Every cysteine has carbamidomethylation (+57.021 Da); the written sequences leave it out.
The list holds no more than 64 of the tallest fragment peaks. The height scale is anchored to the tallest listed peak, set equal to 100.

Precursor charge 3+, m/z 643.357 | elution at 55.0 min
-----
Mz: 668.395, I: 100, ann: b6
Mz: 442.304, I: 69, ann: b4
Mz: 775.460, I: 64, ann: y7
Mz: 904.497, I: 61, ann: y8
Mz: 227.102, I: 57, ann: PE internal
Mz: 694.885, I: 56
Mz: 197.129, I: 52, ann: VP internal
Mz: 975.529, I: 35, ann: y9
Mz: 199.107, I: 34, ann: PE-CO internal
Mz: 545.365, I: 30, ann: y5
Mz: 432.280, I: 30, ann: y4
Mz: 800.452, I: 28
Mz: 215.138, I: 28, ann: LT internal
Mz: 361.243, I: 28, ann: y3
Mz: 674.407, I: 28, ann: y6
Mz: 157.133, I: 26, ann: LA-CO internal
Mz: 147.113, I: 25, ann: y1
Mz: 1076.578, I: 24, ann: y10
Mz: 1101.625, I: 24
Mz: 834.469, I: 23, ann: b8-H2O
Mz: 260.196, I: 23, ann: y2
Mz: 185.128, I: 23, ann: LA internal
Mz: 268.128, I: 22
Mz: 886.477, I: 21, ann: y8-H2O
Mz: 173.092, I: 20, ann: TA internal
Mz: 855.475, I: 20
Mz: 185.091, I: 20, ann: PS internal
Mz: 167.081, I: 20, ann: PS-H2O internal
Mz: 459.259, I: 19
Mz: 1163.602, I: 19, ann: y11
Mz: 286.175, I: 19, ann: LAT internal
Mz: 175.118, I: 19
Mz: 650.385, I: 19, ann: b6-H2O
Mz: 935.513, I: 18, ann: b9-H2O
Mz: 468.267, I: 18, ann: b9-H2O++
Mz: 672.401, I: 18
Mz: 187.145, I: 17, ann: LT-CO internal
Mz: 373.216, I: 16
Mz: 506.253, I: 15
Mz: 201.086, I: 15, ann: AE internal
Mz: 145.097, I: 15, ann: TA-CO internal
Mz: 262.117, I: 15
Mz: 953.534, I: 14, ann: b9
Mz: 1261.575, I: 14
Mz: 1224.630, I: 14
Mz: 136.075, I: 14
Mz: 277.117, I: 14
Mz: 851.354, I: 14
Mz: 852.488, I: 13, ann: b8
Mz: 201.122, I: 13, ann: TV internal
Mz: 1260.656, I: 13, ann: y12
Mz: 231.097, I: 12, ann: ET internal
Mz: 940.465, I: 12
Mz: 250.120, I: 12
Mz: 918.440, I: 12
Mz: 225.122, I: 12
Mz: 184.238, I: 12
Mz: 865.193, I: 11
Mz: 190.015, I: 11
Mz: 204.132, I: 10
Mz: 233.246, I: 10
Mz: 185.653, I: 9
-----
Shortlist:
#1 KLTVPEPSTAETELATLK - firm
Mods: none | Molecular formula: C85H146N20O30 | Calculated monoisotopic mass: 1927.0514 Da | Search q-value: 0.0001 | Observed mass: 1927.049 Da | Order not fixed by the main ion series: K1-V4, P5-E6

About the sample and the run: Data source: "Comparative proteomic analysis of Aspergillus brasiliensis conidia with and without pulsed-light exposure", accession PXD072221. The sample was taken from Aspergillus brasiliensis CBS 101740. The sample: strain: CBS 101740; material: conidia; treatment: untreated control; dose: 0 J/cm2. Protein digestion was performed with trypsin. Spectra were acquired on Q Exactive HF.